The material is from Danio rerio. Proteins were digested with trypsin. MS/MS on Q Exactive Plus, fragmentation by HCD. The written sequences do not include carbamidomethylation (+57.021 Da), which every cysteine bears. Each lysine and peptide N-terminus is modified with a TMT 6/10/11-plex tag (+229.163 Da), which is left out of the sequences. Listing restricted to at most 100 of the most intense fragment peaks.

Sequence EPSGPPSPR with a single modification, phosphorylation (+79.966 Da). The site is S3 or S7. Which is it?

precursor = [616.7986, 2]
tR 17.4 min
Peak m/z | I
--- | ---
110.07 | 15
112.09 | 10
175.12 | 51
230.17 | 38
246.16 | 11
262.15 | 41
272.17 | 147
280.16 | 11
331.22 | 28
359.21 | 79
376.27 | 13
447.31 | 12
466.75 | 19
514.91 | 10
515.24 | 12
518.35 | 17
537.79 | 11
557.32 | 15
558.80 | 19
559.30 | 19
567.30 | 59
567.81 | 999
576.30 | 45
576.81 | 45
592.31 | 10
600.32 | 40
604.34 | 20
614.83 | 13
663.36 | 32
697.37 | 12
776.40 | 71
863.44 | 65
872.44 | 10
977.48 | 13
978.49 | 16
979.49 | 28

S7 is the modified position, so the peptide reads EPSGPPS(+79.97)PR. Ion(s) b4 at 600.32 and b5 at 697.37: match for S7, no match for S3.

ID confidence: very strong, 99%
Fragment annotation: prec-H3PO4 2+ (567.81), y2 (272.17), b1 (359.21), b7-H3PO4 (863.44), y1 (175.12), b4 (600.32), cleaved tag (230.17), a1 (331.22), b5 (697.37), R-NH3 immonium (112.09), y6-H3PO4 (592.31)